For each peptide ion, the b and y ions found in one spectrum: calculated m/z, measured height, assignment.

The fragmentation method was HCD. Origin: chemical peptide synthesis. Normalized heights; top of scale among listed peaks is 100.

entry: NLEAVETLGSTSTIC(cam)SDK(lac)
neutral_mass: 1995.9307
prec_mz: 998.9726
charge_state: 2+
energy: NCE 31
Mz: [219.134,228.134,357.177,428.214,527.282,656.325,735.835,757.373,882.387,927.478,983.435,1115.558,1127.489]
rel: [2,100,81,82,28,3,7,11,4,3,1,2,30]
label: ["y1","b2","b3","b4","b5","b6","y13²⁺","b7","y7","b9","y8","b11","y10"]

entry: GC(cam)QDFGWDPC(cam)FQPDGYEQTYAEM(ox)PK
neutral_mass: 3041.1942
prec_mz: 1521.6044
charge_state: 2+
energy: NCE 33
Mz: [244.166,391.201,461.145,591.281,665.235,754.344,1544.657]
rel: [78,57,63,50,74,44,100]
label: ["y2","y3","b4","y5","b6","y6","y13"]

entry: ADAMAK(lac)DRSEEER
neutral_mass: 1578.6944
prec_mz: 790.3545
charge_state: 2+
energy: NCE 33
Mz: [175.119,187.071,258.108,304.162,389.149,403.194,433.204,460.186,460.707,560.765,562.247,596.284,649.279,660.302,661.804,697.322,754.836,775.329,805.380,920.407,931.430,1018.462,1120.523,1147.505,1276.547,1405.590]
rel: [21,5,14,30,4,20,7,3,1,1,2,2,6,2,2,100,2,2,5,1,2,1,1,7,19,11]
label: ["y1","b2","b3","y2","b4","y6²⁺","y3","b5","y7²⁺","y8²⁺","y4","y9²⁺","y5","b6","y10²⁺","y11²⁺","y12²⁺","b7","y6","y7","b8","b9","y8","b10","b11","b12"]

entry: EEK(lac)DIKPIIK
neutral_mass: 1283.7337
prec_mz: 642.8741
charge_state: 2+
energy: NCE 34
Mz: [147.113,259.092,260.197,373.281,459.209,470.334,513.832,574.235,598.429,687.320,711.513,826.540,1025.551,1026.656,1138.635]
rel: [82,10,54,7,11,100,38,14,39,12,35,58,6,32,10]
label: ["y1","b2","y2","y3","b3","y4","y8²⁺","b4","y5","b5","y6","y7","b8","y8","b9"]

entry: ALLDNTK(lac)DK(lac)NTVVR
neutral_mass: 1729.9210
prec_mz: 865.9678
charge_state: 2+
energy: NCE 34
Mz: [175.119,185.128,274.187,298.213,373.256,474.303,588.346,788.462,903.489,1103.605,1204.653,1318.696,1433.723,1546.807]
rel: [54,63,31,10,19,16,36,50,100,72,42,51,79,24]
label: ["y1","b2","y2","b3","y3","y4","y5","y6","y7","y8","y9","y10","y11","y12"]

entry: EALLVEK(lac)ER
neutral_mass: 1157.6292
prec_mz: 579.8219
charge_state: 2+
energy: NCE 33
Mz: [175.119,201.087,314.171,504.278,732.389,845.473,958.557,1029.594]
rel: [17,47,16,39,100,76,20,2]
label: ["y1","b2","b3","y3","y5","y6","y7","y8"]

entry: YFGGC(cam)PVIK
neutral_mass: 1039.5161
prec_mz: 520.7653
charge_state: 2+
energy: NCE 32
Mz: [147.113,260.197,311.139,337.189,359.265,439.234,456.318,585.213,616.349,673.370,682.265,730.392,781.334,877.460,894.418]
rel: [21,3,8,4,1,4,16,1,2,11,1,100,1,31,1]
label: ["y1","y2","b2","y6²⁺","y3","y8²⁺","y4","b5","y5","y6","b6","y7","b7","y8","b8"]

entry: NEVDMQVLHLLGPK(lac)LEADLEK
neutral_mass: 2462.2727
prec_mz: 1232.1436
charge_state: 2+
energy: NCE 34
Mz: [147.113,244.093,276.155,343.161,389.239,458.188,504.266,575.304,589.229,704.346,717.287,816.356,1066.499,1114.599,1171.620,1179.583,1284.705,1292.667,1397.789,1534.848,1647.932]
rel: [100,63,28,38,40,56,20,60,18,29,19,54,55,42,94,63,59,42,32,32,36]
label: ["y1","b2","y2","b3","y3","b4","y4","y5","b5","y6","b6","b7","b9","y9","y10","b10","y11","b11","y12","y13","y14"]

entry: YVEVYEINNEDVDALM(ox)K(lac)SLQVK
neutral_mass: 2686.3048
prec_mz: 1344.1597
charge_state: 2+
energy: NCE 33
Mz: [147.113,246.181,263.139,392.182,491.250,574.356,774.472,783.356,921.507,1034.591,1105.629,1220.656,1434.751,1791.879]
rel: [6,10,59,100,21,36,22,18,14,9,21,14,9,11]
label: ["y1","y2","b2","b3","b4","y5","y6","b6","y7","y8","y9","y10","y12","y15"]